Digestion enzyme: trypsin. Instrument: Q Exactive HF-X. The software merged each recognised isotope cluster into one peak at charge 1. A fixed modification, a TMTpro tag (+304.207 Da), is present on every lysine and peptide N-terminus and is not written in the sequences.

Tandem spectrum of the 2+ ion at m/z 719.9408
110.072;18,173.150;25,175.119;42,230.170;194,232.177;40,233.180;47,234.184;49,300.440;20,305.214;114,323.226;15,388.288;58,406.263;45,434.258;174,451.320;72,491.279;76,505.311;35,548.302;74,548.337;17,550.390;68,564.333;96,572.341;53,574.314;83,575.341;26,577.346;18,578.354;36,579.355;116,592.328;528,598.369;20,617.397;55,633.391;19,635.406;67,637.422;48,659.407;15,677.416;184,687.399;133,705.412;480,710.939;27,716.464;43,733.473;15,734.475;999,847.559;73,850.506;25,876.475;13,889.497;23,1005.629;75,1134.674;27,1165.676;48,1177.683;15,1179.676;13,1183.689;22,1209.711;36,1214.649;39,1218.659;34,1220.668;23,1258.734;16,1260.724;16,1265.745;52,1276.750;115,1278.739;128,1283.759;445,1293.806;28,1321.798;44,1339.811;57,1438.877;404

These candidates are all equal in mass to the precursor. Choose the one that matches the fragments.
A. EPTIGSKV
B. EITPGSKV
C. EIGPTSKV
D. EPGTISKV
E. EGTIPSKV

E
Matching the b and y ions to the spectrum gives 6 for A, 6 for B, 6 for C, 6 for D and 11 for E.

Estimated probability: 99%
Fragment assignments: 305.214 = whole tag, 406.263 = a1, 434.258 = b1, 491.279 = b2, 550.390 = y2, 564.333 = a3, 574.314 = b3-H2O, 592.328 = b3, 617.397 = int. PSK, 637.422 = y3, 677.416 = a4, 687.399 = b4-H2O, 705.412 = b4, 710.939 = precursor-H2O(2+), 716.464 = y4-H2O, 734.475 = y4, 847.559 = y5, 889.497 = b6, 1005.629 = y7, 1293.806 = a7, 1321.798 = b7, 1438.877 = precursor